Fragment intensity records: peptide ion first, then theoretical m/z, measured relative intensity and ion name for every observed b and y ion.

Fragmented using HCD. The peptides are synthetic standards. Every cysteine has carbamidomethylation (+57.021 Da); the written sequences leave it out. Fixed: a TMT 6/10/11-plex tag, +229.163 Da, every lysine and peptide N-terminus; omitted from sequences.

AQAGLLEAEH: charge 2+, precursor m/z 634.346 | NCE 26
156.077 100 y1
285.119 18 y2
301.207 4 b1
356.156 18 y3
429.266 5 b2
485.199 8 y4
500.303 4 b3
557.324 6 b4
598.283 4 y5
670.409 24 b5
768.389 1 y7
783.493 19 b6
839.426 2 y8
912.535 26 b7
983.572 21 b8
1112.615 59 b9

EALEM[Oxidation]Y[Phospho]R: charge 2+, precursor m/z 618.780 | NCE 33
175.119 80 y1
359.213 100 b1
418.149 20 y2
430.250 53 b2
543.334 64 b3
565.184 26 y3
672.377 81 b4
694.227 5 y4
807.311 10 y5
819.412 17 b5
878.348 17 y6
1062.442 10 b6

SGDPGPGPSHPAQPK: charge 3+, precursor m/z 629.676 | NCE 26
376.276 1 y1
385.242 15 y5²⁺
453.772 4 y6²⁺
473.328 21 y2
489.251 69 b3
559.775 36 b10²⁺
574.325 1 y9²⁺
601.387 4 y3
608.301 3 b11²⁺
622.851 6 y10²⁺
643.325 6 b5
643.820 8 b12²⁺
651.362 1 y11²⁺
672.424 4 y4
699.888 100 y12²⁺
707.849 18 b13²⁺
769.477 41 y5
797.399 4 b7
981.484 6 b9
1118.543 9 b10

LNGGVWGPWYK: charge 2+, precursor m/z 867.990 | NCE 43
343.254 55 b1
376.276 75 y1
457.297 31 b2
514.319 22 b3
539.339 59 y2
571.340 100 b4
670.409 66 b5
725.418 11 y3
822.471 35 y4
856.488 19 b6
879.493 37 y5
913.509 26 b7
1010.562 2 b8
1065.572 13 y6
1164.640 2 y7
1196.641 3 b9
1278.683 2 y9
1392.726 2 y10